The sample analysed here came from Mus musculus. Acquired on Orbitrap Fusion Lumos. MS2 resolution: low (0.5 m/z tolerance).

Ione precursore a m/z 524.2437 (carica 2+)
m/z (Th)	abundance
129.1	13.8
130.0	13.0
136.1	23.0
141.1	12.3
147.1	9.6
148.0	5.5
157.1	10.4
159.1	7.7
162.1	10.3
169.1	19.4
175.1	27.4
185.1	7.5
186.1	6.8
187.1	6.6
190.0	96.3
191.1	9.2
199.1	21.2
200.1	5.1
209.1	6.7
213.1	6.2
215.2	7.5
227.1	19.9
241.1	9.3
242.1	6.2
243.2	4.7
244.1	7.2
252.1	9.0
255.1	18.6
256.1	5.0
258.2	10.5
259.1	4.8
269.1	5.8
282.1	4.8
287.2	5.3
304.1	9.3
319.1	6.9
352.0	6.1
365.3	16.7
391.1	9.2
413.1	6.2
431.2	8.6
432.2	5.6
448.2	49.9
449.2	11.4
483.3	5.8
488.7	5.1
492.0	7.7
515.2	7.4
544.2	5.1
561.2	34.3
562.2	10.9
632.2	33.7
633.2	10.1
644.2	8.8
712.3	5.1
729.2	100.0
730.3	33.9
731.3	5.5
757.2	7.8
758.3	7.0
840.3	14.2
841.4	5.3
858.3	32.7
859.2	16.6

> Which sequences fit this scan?
(+42.01)-M(+15.99)EPALGSER
Match confidence: 99%

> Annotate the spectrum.
y1 +R (175.1) | y2 +E (304.1) | y3 +S (391.1) | y4 +G (448.2) | y5 +L (561.2) | y6 +A (632.2) | y7 +P (729.2) | y7++ (365.3) | y8 +E (858.3) | b1 +(+42.01)-M(+15.99) (190.0) | b2 +E (319.1) | y1-H2O (157.1) | y4-NH3 (431.2) | y5-NH3 (544.2) | y7-NH3 (712.3) | y8-H2O (840.3) | a1 (162.1) | precursor-H2O++ (515.2) | y4 13C (449.2) | y5 13C (562.2) | y6 13C (633.2) | y7 13C (730.3) | y8 13C (859.2)

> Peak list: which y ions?
y1, y2, y3, y4, y5, y6, y7 and y8.

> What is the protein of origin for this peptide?
Transmembrane protein 163 (Tmem163, Q8C996), residues 1 to 9.

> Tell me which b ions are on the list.
b1 and b2.

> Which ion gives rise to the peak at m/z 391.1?
Identity of m/z 391.1: y3 - the last 3 residues (SER), charge 1+.